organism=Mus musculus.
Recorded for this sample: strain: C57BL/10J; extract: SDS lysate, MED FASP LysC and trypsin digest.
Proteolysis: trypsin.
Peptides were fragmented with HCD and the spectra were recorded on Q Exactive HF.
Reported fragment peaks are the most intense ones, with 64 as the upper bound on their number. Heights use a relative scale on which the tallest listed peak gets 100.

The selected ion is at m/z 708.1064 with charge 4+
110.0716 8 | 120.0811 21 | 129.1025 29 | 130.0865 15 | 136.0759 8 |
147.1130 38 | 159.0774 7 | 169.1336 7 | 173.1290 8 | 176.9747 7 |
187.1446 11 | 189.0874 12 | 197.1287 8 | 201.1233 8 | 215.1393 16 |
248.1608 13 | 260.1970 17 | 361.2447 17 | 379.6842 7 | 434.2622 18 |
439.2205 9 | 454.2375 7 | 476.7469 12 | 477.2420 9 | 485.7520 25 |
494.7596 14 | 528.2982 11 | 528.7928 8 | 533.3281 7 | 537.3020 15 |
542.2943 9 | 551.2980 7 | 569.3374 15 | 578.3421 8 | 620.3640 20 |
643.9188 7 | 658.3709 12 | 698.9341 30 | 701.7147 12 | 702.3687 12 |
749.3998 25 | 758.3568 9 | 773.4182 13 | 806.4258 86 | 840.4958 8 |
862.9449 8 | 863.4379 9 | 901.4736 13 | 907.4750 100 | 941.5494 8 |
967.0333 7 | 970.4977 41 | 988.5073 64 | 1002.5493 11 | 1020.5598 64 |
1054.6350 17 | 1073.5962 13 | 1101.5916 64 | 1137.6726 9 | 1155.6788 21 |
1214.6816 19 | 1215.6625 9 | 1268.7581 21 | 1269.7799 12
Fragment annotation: 110.0716 (imm(H)); 120.0811 (imm(F)); 129.1025 (y1-H2O+); 130.0865 (y1-NH3+); 136.0759 (imm(Y)); 147.1130 (y1+); 379.6842 (b6++); 758.3568 (b6+); 862.9449 (y15++)
Top hit: PERFNNFSLNLNTNHGHILVDYSK
Reliability: 0.40
Alternative assignments: none
Neutral mass: 2828.396 Da